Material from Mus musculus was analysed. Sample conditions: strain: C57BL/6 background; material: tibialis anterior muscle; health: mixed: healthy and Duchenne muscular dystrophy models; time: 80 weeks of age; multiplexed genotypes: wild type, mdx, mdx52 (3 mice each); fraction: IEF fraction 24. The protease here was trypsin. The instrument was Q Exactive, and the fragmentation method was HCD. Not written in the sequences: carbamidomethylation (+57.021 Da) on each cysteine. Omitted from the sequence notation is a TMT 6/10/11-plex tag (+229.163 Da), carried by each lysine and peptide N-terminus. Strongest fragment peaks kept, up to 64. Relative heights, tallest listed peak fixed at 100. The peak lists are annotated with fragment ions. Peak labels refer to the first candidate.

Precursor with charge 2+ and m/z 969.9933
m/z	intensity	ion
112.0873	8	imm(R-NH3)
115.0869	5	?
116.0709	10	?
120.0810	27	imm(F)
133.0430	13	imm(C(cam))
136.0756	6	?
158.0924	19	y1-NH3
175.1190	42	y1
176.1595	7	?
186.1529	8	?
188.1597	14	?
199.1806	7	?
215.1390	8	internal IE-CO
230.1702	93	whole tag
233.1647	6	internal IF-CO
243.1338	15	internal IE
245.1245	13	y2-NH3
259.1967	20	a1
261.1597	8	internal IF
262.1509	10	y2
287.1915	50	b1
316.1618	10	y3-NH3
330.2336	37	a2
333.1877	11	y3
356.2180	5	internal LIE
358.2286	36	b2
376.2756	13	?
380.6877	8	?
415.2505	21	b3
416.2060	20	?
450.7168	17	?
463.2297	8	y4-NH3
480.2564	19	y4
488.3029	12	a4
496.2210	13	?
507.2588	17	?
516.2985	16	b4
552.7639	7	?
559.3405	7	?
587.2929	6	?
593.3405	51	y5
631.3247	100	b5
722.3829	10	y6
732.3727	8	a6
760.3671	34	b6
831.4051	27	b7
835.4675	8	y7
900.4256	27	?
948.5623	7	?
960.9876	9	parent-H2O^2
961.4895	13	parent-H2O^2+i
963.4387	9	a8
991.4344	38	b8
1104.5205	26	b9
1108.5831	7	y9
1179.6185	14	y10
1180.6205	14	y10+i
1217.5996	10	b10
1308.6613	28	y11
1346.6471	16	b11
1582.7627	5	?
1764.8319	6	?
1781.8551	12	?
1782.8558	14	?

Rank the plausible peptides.
1. GAGTDEACLIEIFASR (near certain, 99%)

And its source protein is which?
Annexin A11 (Anxa11, P97384), residues 285 to 300.

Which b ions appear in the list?
b1, b2, b3, b4, b5, b6, b7, b8, b9, b10 and b11.

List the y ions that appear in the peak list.
y1, y2, y3, y4, y5, y6, y7, y9, y10 and y11.

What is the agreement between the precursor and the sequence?
Expected m/z 969.9933; deviation 0.0 ppm.